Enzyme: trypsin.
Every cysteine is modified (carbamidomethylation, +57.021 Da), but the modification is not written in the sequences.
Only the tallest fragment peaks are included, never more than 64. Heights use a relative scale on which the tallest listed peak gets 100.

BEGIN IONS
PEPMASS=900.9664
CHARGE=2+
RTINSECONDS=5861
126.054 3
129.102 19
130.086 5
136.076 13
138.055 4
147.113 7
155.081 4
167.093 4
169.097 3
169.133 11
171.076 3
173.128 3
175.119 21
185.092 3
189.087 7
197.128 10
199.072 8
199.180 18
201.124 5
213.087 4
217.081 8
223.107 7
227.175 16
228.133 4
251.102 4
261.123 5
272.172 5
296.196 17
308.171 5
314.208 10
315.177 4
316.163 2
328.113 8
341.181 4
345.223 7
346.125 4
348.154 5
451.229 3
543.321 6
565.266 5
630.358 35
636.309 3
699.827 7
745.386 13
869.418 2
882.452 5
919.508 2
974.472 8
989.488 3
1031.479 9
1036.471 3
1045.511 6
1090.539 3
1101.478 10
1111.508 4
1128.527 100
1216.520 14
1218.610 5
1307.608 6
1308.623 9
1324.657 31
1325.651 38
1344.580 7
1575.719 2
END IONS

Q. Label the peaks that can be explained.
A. y11 at 1128.53, y13 iso1 at 1325.65, y6 at 630.36, y13 at 1324.66, y1 at 175.12, a2 at 199.18, b3-H2O at 296.20, b2 at 227.18, y7 at 745.39, Imm-Y at 136.08, int PV-CO at 169.13, b3 at 314.21, int PV at 197.13, y10 at 1031.48, int SY-CO at 223.11, y3 at 345.22, y5 at 543.32, y13-NH3 at 1307.61, int SYP at 348.15, int IS at 201.12, int YP at 261.12, int PG at 155.08, y11-NH3 at 1111.51, int SY at 251.10, int IS-CO at 173.13, int SP at 185.09

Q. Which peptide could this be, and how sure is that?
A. LISYPVPGNDDSPTAVR
Est. probability: 90%

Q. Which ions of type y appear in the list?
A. y1, y3, y5, y6, y7, y10, y11 and y13.